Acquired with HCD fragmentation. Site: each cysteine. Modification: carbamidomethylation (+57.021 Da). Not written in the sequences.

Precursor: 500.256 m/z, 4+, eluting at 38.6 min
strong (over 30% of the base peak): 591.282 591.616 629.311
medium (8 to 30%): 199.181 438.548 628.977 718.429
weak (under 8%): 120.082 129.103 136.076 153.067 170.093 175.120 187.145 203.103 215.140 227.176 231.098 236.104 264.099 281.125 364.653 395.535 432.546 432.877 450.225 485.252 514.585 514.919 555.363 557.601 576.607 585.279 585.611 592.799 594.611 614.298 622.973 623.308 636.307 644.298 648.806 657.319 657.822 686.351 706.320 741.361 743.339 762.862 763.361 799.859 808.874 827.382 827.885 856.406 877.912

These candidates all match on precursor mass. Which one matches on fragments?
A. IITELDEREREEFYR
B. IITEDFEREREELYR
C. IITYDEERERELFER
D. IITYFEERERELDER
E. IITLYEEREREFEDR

Answer: A (IITELDEREREEFYR).

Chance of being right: 0.99
Marked peaks:
imm. F: 120.082
imm. Y: 136.076
y1: 175.120
internal IT-28: 187.145
a2: 199.181
internal TE-28: 203.103
internal IT: 215.140
b2: 227.176
internal TE: 231.098
y8^3: 395.535
y9^3: 438.548
y6^2: 450.225
y3: 485.252
y11^3: 514.585
y11^3 isotope: 514.919
y12^3: 557.601
y13^3: 591.282
y13^3 isotope: 591.616
y8^2: 592.799
y4: 614.298
y14^3: 628.977
y14^3 isotope: 629.311
y9-17^2: 648.806
y9^2: 657.319
y9^2 isotope: 657.822
y10-17^2: 706.320
y5: 743.339
y11-17^2: 762.862
y11-17^2 isotope: 763.361
y12-17^2: 827.382
y12-17^2 isotope: 827.885
y13-17^2: 877.912